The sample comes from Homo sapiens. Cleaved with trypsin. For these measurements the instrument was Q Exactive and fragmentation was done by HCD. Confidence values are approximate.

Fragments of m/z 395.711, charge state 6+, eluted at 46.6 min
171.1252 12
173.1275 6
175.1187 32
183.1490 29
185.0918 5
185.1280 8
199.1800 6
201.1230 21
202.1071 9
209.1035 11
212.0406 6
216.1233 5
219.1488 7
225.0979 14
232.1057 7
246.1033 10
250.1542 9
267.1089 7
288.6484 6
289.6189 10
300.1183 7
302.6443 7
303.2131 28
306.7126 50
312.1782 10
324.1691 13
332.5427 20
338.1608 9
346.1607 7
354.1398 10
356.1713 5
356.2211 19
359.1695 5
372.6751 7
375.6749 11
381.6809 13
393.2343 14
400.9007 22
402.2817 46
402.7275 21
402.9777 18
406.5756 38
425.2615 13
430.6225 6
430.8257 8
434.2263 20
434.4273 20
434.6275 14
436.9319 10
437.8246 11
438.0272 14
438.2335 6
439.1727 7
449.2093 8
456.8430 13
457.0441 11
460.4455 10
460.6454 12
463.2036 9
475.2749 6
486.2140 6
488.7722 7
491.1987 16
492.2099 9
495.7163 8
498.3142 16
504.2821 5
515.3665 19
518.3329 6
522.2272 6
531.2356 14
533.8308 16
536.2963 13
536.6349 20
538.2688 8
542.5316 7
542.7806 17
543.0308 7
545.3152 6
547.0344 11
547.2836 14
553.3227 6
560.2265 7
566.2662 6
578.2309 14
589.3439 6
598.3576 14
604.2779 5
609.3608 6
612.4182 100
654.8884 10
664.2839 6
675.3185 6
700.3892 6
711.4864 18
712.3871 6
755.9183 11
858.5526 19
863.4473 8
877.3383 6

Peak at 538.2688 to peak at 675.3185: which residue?
Observed difference: 137.0497. Matching residue: histidine (H). Residue mass: 137.0589.

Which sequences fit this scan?
AISHEHSPSDLEAHFVPLVKR
Confidence in the match: firm
Alternative assignments: nothing close

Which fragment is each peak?
y5 612.4182
y5 2+ 306.7126
y3 402.2817
y1 175.1187
y2 303.2131
IS internal 201.1230
y14 3+ 536.6349
y8 3+ 332.5427
y9 3+ 356.2211
y7 858.5526
y4 515.3665
y6 711.4864
y8 2+ 498.3142
SHEH internal 491.1987
y9 2+ 533.8308
y10 2+ 598.3576
b10 2+ 531.2356
SH internal 225.0979
b7 2+ 381.6809
y13 2+ 755.9183
AH internal 209.1035
y11 3+ 436.9319
y11 2+ 654.8884
SHE internal 354.1398
b6 2+ 338.1608
b2 185.1280
b5 538.2688
HE internal 267.1089
PSD internal 300.1183
b7-H2O 2+ 372.6751
y10-H2O 2+ 589.3439
y12 3+ 475.2749
b10-H2O 2+ 522.2272
IS-CO internal 173.1275
b6 675.3185
SP internal 185.0918
y13 3+ 504.2821
AHF internal 356.1713

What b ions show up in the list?
b2, b5, b6, b7 and b10.